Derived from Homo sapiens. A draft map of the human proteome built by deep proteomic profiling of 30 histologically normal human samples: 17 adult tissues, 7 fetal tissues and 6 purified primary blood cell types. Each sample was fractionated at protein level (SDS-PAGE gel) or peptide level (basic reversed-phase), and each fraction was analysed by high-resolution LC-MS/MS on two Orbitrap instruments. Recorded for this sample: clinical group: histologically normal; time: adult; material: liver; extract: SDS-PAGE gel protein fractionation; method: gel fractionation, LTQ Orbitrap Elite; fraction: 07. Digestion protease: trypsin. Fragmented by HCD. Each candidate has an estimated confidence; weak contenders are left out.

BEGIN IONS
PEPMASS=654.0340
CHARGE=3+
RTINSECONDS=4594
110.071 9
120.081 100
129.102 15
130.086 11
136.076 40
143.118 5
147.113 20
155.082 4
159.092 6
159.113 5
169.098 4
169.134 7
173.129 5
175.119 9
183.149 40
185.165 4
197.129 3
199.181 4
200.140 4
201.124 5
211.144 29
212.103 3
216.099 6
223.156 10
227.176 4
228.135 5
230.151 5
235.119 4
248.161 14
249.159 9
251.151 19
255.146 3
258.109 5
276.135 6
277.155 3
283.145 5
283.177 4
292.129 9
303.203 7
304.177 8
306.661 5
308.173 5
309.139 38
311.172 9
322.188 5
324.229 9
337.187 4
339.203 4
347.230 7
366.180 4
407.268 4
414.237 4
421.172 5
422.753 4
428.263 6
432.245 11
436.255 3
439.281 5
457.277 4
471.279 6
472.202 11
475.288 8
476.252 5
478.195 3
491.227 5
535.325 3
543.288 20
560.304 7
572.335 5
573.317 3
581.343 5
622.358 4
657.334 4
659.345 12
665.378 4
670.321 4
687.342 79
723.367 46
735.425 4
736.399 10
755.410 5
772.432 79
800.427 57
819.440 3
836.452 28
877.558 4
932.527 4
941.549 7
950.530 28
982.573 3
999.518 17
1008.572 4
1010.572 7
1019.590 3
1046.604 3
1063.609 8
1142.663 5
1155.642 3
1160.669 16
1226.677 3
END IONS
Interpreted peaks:
- F immonium, 120.081
- y1-H2O, 129.102
- y1-NH3, 130.086
- y1, 147.113
- y2-H2O, 230.151
- y2, 248.161
- b6-H2O²⁺, 306.661
- IPL internal, 324.229
- y3, 347.230
- b4, 428.263
- y4-H2O, 457.277
- y4, 475.288
- LTNF internal, 476.252
- TNFQ internal, 491.227
- b5, 543.288
- y5, 622.358
- a7, 659.345
- b7-NH3, 670.321
- b7, 687.342
- y6, 736.399
- a8, 772.432
- b8, 800.427
- y7-H2O, 819.440
- y8-H2O, 932.527
- y8, 950.530
- a10, 982.573
- b10, 1010.572
- y9, 1063.609
- y10-H2O, 1142.663
- y10, 1160.669
Assignment: RTAVDSGIPLLTNFQVTK
Certainty: almost certain
Runners-up: none found
Modifications: none
Mass error: +0.6 ppm
Matched intensity: 49%
Measured neutral mass: 1959.080 Da
Order not shown by the fragments: R1-V4, S6-G7, L11-T12